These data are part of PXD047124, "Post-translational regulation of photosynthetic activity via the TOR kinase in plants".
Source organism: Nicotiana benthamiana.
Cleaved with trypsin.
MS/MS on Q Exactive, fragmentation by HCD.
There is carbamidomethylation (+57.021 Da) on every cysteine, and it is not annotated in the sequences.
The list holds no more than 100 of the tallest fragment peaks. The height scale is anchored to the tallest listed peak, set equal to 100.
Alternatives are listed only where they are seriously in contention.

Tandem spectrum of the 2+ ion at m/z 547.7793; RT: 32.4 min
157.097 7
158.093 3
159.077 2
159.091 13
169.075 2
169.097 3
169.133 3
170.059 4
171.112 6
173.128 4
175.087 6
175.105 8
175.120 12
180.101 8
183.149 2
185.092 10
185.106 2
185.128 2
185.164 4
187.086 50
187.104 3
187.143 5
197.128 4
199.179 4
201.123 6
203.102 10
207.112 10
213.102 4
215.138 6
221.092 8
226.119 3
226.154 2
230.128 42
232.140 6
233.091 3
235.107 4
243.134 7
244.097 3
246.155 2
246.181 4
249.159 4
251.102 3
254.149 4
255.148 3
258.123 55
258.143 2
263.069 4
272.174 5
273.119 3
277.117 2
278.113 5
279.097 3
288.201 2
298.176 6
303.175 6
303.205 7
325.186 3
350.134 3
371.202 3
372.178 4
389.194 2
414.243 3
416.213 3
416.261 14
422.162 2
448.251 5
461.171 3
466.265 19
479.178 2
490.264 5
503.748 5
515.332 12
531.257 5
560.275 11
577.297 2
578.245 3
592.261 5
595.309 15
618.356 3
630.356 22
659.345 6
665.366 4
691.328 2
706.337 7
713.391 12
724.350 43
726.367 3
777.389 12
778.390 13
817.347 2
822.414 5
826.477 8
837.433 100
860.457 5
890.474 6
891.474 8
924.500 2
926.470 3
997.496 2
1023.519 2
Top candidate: AWLEEYGVK
ID confidence: very strong, 99%
Mods: none | Chemical formula: C52H75N11O15 | Theoretical neutral mass: 1093.5444 Da | Mass error: -0.3 ppm | Intensity explained: 41% | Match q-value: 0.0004 | Stretches of unproven order: V8-K9
Peak assignments: y(2) (246.181) | y(3) (303.205) | y(4) (466.265) | y(5) (595.309) | y(6) (724.350) | y(7) (837.433) | y(8) (1023.519) | b(2) (258.123) | y(4)-H2O (448.251) | y(5)-H2O (577.297) | y(6)-H2O (706.337) | y(8)-NH3++ (503.748) | a(2) (230.128) | EYG internal (350.134) | LEE internal (372.178) | EEYG internal (479.178) | W immonium (159.091)
Further peaks fit a co-eluting peptide: TTLM(+15.99)DVLAGR (2+, m/z 546.79): y(1) (175.120) | b(2) (203.102) | y(2) (232.140) | y(3) (303.175) | y(4) (416.261) | y(5) (515.332) | b(5) (578.245) | y(6) (630.356) | y(7) (777.389) | y(8) (890.474)